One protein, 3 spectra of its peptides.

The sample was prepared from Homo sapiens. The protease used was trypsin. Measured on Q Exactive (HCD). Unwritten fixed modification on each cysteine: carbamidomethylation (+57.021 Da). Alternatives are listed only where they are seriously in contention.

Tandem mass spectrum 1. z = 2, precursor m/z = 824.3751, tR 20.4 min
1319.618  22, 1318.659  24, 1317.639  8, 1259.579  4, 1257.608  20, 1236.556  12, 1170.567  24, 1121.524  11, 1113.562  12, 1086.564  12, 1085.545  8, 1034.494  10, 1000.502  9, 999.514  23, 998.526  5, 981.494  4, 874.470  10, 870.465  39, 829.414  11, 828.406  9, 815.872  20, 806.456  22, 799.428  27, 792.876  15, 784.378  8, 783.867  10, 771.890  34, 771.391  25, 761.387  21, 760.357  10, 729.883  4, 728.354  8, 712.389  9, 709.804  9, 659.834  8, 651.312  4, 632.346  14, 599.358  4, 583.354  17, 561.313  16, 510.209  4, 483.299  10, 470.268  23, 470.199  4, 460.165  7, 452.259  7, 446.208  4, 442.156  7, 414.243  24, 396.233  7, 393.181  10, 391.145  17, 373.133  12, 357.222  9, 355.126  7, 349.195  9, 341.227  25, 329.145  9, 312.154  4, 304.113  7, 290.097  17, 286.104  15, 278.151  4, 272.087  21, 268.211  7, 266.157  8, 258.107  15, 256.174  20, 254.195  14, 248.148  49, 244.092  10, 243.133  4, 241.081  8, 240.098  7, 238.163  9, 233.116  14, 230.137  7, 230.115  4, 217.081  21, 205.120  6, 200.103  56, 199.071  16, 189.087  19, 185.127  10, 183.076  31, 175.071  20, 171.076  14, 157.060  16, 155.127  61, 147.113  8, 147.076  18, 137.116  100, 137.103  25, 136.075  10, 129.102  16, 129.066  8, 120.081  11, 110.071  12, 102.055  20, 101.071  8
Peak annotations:
* 155.127 = y1 +K[+8.0142]
* 254.195 = y2 +V
* 341.227 = y3 +S
* 470.268 = y4 +E
* 583.354 = y5 +I
* 712.389 = y6 +E
* 799.428 = y7 +S
* 870.465 = y8 +A
* 999.514 = y9 +E
* 1170.567 = y11 +GN
* 1257.608 = y12 +S
* 175.071 = b2 +SS
* 290.097 = b3 +D
* 391.145 = b4 +T
* 137.116 = y1-H2O
* 452.259 = y4-H2O
* 981.494 = y9-H2O
* 157.060 = b2-H2O
* 272.087 = b3-H2O
* 373.133 = b4-H2O
* 460.165 = b5-H2O
* 147.076 = a2
* 286.104 = int(SDT-H2O)
* 304.113 = int(SDT)
* 102.055 = imm(E)
Ranking:
  SSDTSGNEASEIESVK[+8.0142], 99%

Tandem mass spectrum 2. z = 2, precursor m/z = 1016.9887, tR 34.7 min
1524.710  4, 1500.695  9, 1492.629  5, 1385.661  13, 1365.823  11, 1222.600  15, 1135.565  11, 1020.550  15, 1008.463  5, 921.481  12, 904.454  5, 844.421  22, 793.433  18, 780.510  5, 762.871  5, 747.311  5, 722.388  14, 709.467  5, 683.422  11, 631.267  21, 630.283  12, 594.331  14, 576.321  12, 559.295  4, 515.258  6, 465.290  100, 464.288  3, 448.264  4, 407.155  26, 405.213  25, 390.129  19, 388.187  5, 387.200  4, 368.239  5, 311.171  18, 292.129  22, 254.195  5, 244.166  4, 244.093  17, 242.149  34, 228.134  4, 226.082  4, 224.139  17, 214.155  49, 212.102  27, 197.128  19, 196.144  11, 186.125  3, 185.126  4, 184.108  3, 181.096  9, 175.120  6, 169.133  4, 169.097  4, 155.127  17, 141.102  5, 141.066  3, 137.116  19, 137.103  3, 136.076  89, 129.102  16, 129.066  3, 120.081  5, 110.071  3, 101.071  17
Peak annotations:
* 155.127 = y1 +K[+8.0142]
* 254.195 = y2 +V
* 368.239 = y3 +N
* 465.290 = y4 +P
* 594.331 = y5 +E
* 722.388 = y6 +Q
* 793.433 = y7 +A
* 921.481 = y8 +Q
* 1020.550 = y9 +V
* 1135.565 = y10 +D
* 1222.600 = y11 +S
* 1385.661 = y12 +Y
* 1500.695 = y13 +D
* 242.149 = b2 +QL
* 405.213 = b3 +Y
* 137.116 = y1-H2O
* 448.264 = y4-NH3
* 576.321 = y5-H2O
* 904.454 = y8-NH3
* 559.295 = y10-H2O++
* 224.139 = b2-H2O
* 387.200 = b3-H2O
* 388.187 = b3-NH3
* 515.258 = b4-H2O
* 630.283 = b5-H2O
* 631.267 = b5-NH3
* 101.071 = a1
* 214.155 = a2
* 1008.463 = prec-NH3++
* 184.108 = int(PN-CO)
* 212.102 = int(PN)
* 228.134 = int(VQ)
* 244.093 = int(QD)
* 292.129 = int(YQ)
* 311.171 = int(PNV)
* 407.155 = int(YQD)
* 136.076 = imm(Y)
Ranking:
  QLYQDYSDVQAQEPNVK[+8.0142], 99%

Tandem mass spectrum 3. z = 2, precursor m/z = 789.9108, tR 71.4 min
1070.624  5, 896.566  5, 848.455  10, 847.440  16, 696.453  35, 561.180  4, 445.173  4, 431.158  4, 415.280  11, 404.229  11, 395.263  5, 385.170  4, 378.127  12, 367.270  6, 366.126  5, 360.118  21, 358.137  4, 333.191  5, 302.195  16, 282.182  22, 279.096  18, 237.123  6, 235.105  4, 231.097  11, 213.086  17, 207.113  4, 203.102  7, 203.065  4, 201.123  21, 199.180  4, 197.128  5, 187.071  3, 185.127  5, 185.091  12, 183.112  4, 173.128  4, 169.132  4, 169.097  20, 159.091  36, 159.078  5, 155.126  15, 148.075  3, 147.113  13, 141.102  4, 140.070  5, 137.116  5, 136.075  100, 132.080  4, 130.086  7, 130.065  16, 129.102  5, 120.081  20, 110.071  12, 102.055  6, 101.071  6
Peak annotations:
* 155.126 = y1 +K[+8.0142]
* 302.195 = y2 +F
* 415.280 = y3 +L
* 696.453 = y6 +PAL
* 896.566 = y8 +SL
* 1070.624 = y10 +SS
* 231.097 = b2 +ET
* 137.116 = y1-H2O
* 213.086 = b2-H2O
* 102.055 = a1
* 203.102 = a2
* 282.182 = int(LPA)
* 366.126 = int(YDS)
* 395.263 = int(LPAL)
* 120.081 = imm(F)
* 136.075 = imm(Y)
Ranking:
  ETYDSSSLPALLFK[+8.0142], 99%

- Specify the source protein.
  Centromere protein U (CENPU, Q71F23).

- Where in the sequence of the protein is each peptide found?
  SSDTSGNEASEIESVK (107-122), QLYQDYSDVQAQEPNVK (363-379), ETYDSSSLPALLFK (380-393).

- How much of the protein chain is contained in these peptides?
  Together they cover 47 out of 418 residues (11%).